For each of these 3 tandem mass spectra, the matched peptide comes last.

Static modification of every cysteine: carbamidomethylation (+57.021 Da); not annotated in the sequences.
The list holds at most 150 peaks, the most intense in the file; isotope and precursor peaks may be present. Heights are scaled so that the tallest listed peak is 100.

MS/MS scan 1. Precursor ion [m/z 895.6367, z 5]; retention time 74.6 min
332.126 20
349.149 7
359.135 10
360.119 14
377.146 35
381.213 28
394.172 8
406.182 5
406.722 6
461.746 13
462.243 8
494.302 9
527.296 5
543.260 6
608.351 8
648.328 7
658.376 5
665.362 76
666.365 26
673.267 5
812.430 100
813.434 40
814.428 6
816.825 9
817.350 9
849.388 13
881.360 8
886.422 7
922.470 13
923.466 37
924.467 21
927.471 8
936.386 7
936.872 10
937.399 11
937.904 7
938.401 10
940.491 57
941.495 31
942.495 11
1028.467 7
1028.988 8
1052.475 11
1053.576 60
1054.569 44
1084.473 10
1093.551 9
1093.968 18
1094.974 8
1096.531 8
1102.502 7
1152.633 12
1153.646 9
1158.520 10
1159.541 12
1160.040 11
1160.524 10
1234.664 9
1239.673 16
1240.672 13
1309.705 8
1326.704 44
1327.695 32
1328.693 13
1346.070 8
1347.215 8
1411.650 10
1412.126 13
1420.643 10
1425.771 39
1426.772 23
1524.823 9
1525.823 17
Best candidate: DNFQETMEAMHIMGFSHEEILSMLKVVSSVLQFGNISFK
How sure: very likely, 90%
Molecular formula: C199H309N49O60S4; Backbone bonds with an ion: 14 of 38; Organism: Homo sapiens; Observed mass: 4473.147 Da
Fragment annotation:
332.126: MEA internal
349.149: a3
359.135: b3-H2O
360.119: b3-NH3
377.146: b3
381.213: y3
406.722: y7²⁺
461.746: y8-H2O²⁺
494.302: y4
527.296: y9²⁺
608.351: y5
648.328: y6-NH3
665.362: y6
666.365: y6 M+1
812.430: y7
813.434: y7 M+1
922.470: y8-H2O
923.466: y8-NH3
924.467: y8-NH3 M+1
940.491: y8
941.495: y8 M+1
942.495: y8 M+2
1053.576: y9
1152.633: y10
1153.646: y10 M+1
1234.664: y22²⁺
1239.673: y11
1240.672: y11 M+1
1326.704: y12
1346.070: b23-H2O²⁺
1425.771: y13
1426.772: y13 M+1
1524.823: y14

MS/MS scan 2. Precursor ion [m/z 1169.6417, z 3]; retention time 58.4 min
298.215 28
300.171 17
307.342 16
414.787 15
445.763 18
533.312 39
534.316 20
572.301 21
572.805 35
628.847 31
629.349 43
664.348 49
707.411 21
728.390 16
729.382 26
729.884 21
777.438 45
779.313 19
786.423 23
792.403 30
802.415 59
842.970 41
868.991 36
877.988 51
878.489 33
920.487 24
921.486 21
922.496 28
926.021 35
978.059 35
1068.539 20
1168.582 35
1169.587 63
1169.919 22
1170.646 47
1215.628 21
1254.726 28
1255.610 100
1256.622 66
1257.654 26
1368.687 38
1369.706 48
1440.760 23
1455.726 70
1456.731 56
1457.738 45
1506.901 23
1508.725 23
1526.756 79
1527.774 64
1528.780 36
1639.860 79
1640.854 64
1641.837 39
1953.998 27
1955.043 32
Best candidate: IIAPPERKYSVWIGGSILASLSTFQQMWISK
How sure: very likely, 90%
Molecular formula: C164H256N40O43S; Backbone bonds with an ion: 13 of 30; Observed mass: 3505.903 Da
Fragment annotation:
298.215: b3
300.171: WI internal
533.312: y4
534.316: y4 M+1
664.348: y5
777.438: b13²⁺
792.403: y6
868.991: b16-H2O²⁺
877.988: b16²⁺
878.489: b16²⁺ M+1
920.487: y16²⁺
926.021: b17-NH3²⁺
1254.726: b11
1255.610: y10
1256.622: y10 M+1
1368.687: y11
1455.726: y12
1456.731: y12 M+1
1457.738: y12 M+2
1508.725: y13-H2O
1526.756: y13
1639.860: y14
1640.854: y14 M+1
1953.998: y18

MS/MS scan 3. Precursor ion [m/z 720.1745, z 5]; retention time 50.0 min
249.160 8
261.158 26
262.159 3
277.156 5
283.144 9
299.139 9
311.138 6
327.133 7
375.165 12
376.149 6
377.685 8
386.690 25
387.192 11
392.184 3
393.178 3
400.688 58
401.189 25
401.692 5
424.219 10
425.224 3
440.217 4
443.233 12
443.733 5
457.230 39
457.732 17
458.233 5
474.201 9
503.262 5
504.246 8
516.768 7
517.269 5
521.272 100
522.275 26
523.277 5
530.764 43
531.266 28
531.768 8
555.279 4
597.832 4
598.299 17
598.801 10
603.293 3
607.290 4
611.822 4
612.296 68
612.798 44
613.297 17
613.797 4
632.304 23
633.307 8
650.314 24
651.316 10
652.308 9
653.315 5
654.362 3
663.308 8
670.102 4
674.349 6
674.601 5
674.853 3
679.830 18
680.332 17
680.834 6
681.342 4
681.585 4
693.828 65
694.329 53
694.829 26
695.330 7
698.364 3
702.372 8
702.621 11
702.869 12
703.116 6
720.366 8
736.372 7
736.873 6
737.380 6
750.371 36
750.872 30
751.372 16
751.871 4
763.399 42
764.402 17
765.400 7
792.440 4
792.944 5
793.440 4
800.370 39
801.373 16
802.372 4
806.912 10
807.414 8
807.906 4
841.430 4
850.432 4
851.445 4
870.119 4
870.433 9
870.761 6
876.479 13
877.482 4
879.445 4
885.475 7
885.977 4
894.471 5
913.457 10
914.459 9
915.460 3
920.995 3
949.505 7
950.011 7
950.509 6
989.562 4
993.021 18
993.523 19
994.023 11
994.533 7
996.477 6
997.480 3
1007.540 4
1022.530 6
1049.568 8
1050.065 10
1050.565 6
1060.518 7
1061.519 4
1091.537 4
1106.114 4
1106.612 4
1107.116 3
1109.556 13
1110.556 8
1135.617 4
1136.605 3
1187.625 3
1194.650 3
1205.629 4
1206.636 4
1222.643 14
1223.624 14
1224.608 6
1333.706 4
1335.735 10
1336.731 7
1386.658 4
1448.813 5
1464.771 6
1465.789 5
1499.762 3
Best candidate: EERTFHIFYYLLSGAGEHLKTDLLLEPYNK
How sure: near certain, 99%
Molecular formula: C168H250N40O48; Backbone bonds with an ion: 19 of 29; Organism: Homo sapiens; Observed mass: 3595.836 Da
Fragment annotation:
249.160: YL-CO internal
261.158: y2
262.159: y2 M+1
277.156: YL internal
283.144: FY-CO internal
299.139: YY-CO internal
311.138: FY internal
327.133: YY internal
375.165: PYN internal
400.688: b6²⁺
401.189: b6²⁺ M+1
401.692: b6²⁺ M+2
424.219: y3
425.224: y3 M+1
440.217: YYL internal
457.230: b7²⁺
457.732: b7²⁺ M+1
458.233: b7²⁺ M+2
474.201: FYY internal
503.262: y4-H2O
504.246: y4-NH3
521.272: y4
522.275: y4 M+1
523.277: y4 M+2
530.764: b8²⁺
531.266: b8²⁺ M+1
531.768: b8²⁺ M+2
603.293: b9-H2O²⁺
612.296: b9²⁺
612.798: b9²⁺ M+1
613.297: b9²⁺ M+2
613.797: b9²⁺ M+3
632.304: y5-H2O
633.307: y5-H2O M+1
650.314: y5
651.316: y5 M+1
663.308: b5
693.828: b10²⁺
694.329: b10²⁺ M+1
694.829: b10²⁺ M+2
695.330: b10²⁺ M+3
750.371: b11²⁺
750.872: b11²⁺ M+1
751.372: b11²⁺ M+2
751.871: b11²⁺ M+3
763.399: y6
764.402: y6 M+1
765.400: y6 M+2
792.440: y13²⁺
792.944: y13²⁺ M+1
793.440: y13²⁺ M+2
800.370: b6
801.373: b6 M+1
802.372: b6 M+2
806.912: b12²⁺
807.414: b12²⁺ M+1
841.430: b13-H2O²⁺
850.432: b13²⁺
870.433: b14-NH3²⁺
876.479: y7
877.482: y7 M+1
885.475: y15²⁺
885.977: y15²⁺ M+1
913.457: b7
914.459: b7 M+1
915.460: b7 M+2
920.995: y16²⁺
949.505: y17²⁺
950.011: y17²⁺ M+1
950.509: y17²⁺ M+2
989.562: y8
993.021: y18²⁺
993.523: y18²⁺ M+1
994.023: y18²⁺ M+2
994.533: y18²⁺ M+3
1049.568: y19²⁺
1050.065: y19²⁺ M+1
1050.565: y19²⁺ M+2
1060.518: b8
1061.519: b8 M+1
1106.114: y20²⁺
1106.612: y20²⁺ M+1
1107.116: y20²⁺ M+2
1187.625: y21²⁺
1333.706: y23-H2O²⁺
1386.658: b10

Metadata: The sample derives from Homo sapiens. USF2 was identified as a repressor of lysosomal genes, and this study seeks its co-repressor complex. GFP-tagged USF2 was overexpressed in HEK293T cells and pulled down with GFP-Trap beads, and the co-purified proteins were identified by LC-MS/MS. Conditions of this sample: strain: HEK293T; material: cells; genotype: overexpression of GFP-USF2; treatment: GFP-Trap pull-down (bait GFP-USF2); extract: GFP-Trap eluate. For digestion, trypsin was used. Acquired on Orbitrap Exploris 240 with HCD.